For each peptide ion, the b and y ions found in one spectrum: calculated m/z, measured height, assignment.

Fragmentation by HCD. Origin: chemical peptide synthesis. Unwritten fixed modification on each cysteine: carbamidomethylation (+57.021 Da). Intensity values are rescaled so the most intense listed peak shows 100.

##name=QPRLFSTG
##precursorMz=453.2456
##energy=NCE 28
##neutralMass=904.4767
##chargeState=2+
177.087 = 100 = y(2)
264.119 = 11 = y(3)
389.216 = 8 = y(7)(2+)
415.730 = 8 = b(7)(2+)
495.304 = 7 = b(4)
642.372 = 18 = b(5)
680.373 = 8 = y(6)
729.404 = 38 = b(6)
777.425 = 18 = y(7)
830.452 = 3 = b(7)

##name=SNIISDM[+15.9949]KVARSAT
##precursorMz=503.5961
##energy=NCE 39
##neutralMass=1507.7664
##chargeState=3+
120.066 = 10 = y(1)
202.082 = 100 = b(2)
315.166 = 9 = b(3)
366.722 = 8 = y(7)(2+)
434.236 = 10 = y(4)
440.239 = 20 = y(8)(2+)
497.753 = 5 = y(9)(2+)
505.273 = 55 = y(5)
515.282 = 2 = b(5)
541.269 = 23 = y(10)(2+)
597.811 = 10 = y(11)(2+)
604.341 = 68 = y(6)
654.353 = 1 = y(12)(2+)
732.436 = 26 = y(7)
879.472 = 4 = y(8)
994.499 = 2 = y(9)
1081.531 = 6 = y(10)

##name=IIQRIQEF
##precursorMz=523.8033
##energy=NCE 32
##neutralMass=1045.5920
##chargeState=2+
166.086 = 25 = y(1)
227.175 = 11 = b(2)
511.335 = 11 = b(4)
624.419 = 8 = b(5)
692.373 = 11 = y(5)
752.478 = 16 = b(6)
820.431 = 100 = y(6)
881.520 = 10 = b(7)
933.515 = 33 = y(7)